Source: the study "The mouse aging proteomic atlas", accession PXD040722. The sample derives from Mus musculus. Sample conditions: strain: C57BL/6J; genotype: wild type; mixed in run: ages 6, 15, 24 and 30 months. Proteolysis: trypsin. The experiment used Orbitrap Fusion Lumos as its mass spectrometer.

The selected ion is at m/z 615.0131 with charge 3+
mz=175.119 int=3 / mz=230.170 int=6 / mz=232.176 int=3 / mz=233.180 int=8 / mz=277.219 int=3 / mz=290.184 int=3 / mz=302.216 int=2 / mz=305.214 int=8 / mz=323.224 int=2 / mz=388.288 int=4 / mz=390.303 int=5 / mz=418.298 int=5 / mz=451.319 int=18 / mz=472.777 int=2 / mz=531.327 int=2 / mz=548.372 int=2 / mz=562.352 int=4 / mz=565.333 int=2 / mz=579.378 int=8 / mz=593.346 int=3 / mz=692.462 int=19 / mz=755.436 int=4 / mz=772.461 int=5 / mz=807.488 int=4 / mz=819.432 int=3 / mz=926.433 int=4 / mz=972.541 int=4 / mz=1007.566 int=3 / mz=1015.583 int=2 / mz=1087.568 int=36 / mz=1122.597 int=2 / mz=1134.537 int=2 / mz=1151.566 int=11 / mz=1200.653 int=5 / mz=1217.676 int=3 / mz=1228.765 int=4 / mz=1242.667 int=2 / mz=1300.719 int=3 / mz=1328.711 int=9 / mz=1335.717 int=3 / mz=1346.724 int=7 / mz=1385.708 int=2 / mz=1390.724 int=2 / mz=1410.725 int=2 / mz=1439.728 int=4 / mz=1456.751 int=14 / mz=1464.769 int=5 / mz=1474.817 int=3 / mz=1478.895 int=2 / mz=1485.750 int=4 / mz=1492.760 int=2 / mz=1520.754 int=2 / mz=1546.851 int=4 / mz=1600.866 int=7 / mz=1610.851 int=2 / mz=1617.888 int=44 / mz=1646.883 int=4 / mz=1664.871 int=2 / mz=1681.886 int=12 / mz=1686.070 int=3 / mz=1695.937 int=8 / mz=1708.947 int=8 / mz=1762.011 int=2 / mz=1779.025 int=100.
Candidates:
- [TMTpro]-LM[Oxidation]RDAEDLQK[TMTpro] [confident, 99%]
Modifications: a TMTpro tag on the N-terminus, oxidation on M2 and a TMTpro tag on K10
Calculated monoisotopic mass: 1842.0166 Da
Precursor mass error: +0.5 ppm
Order not shown by the fragments: A5-E6
Assignments: cleaved tag 305.214; a_1+ 390.303; b_1+ 418.298; y_1+ 451.319; y_2-NH3+ 562.352; b_2+ 565.333; y_2+ 579.378; y_3+ 692.462; b_4-CH4SO+ 772.461; y_4+ 807.488; b_4-NH3+ 819.432; b_6-CH4SO+ 972.541; y_6+ 1007.566; b_7-CH4SO+ 1087.568; y_7+ 1122.597; b_7-NH3+ 1134.537; b_7+ 1151.566; b_8-CH4SO+ 1200.653; b_9-CH4SO+ 1328.711